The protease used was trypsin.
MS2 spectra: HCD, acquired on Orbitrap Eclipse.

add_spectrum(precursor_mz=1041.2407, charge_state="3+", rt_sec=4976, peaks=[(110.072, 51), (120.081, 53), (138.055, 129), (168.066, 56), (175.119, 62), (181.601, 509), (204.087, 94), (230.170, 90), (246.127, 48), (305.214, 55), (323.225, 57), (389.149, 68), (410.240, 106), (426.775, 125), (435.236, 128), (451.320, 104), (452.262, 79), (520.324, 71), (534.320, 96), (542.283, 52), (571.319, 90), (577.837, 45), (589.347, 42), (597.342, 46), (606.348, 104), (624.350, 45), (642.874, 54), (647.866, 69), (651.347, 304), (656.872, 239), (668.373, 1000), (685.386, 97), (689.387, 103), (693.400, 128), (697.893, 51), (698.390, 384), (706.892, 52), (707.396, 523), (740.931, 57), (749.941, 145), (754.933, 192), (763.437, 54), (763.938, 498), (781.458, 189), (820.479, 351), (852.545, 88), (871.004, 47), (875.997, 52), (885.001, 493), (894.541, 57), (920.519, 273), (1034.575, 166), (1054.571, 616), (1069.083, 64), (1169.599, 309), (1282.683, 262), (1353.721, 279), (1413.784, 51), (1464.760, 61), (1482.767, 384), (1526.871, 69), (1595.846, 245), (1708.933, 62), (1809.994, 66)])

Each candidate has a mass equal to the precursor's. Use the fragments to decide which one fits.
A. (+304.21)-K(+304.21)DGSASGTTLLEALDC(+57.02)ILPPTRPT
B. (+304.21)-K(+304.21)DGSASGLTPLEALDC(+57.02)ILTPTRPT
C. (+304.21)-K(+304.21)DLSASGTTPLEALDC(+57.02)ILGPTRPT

A
b and y ion matches: 26 for A, 6 for B and 4 for C.

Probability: 0.99
What each peak is:
| m/z | ion |
|---|---|
| 571.32 | y(5) |
| 668.37 | y(6) |
| 781.46 | y(7) |
| 894.54 | y(8) |
| 1054.57 | y(9) |
| 1169.60 | y(10) |
| 1282.68 | y(11) |
| 1353.72 | y(12) |
| 1482.77 | y(13) |
| 1595.85 | y(14) |
| 1708.93 | y(15) |
| 1809.99 | y(16) |
| 852.55 | b(2) |
| 426.78 | b(2)++ |
| 534.32 | b(5)++ |
| 577.84 | b(6)++ |
| 606.35 | b(7)++ |
| 656.87 | b(8)++ |
| 1413.78 | b(9) |
| 707.40 | b(9)++ |
| 1526.87 | b(10) |
| 763.94 | b(10)++ |
| 820.48 | b(11)++ |
| 885.00 | b(12)++ |
| 920.52 | b(13)++ |
| 1034.58 | b(15)++ |
| 651.35 | y(6)-NH3 |
| 1464.76 | y(13)-H2O |
| 597.34 | b(7)-H2O++ |
| 647.87 | b(8)-H2O++ |
| 698.39 | b(9)-H2O++ |
| 754.93 | b(10)-H2O++ |
| 876.00 | b(12)-H2O++ |
| 389.15 | int. LDC(+57.02) |
| 452.26 | int. PPTR |
| 305.21 | whole tag |